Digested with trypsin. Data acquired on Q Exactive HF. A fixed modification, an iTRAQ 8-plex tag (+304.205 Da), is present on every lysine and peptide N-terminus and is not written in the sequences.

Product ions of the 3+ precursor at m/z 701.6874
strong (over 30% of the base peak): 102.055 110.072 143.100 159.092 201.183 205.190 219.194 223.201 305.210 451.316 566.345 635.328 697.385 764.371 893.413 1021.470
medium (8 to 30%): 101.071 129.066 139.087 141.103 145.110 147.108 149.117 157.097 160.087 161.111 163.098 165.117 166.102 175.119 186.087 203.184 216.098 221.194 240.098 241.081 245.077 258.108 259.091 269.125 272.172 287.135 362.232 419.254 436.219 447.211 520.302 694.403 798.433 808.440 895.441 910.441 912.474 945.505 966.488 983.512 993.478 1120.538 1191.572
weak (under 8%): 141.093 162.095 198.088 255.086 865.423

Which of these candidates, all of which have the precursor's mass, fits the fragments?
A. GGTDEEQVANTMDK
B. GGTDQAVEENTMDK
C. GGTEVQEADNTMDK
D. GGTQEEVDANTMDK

Option A. b and y ions matched to peaks: 15 for A, 10 for B, 9 for C and 11 for D.

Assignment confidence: secure
Fragment annotation:
ion	m/z
b7	1021.470
y1	451.316
b5	764.371
b4	635.328
y2	566.345
b6	893.413
E immonium	102.055
y3	697.385
intact tag	305.210
Q immonium	101.071
y5	912.474
internal-NT	216.098
internal-EQ-18	240.098
b3	520.302
y6	983.512
b1	362.232
y4	798.433
y5-17	895.441
b8	1120.538
internal-EQ	258.108
internal-EE	259.091
y6-17	966.488
internal-ANT	287.135
internal-EE-18	241.081
b9	1191.572
a7	993.478
internal-DE	245.077
b2	419.254
internal-AN	186.087
internal-ANT-18	269.125
internal-NT-18	198.088
a6	865.423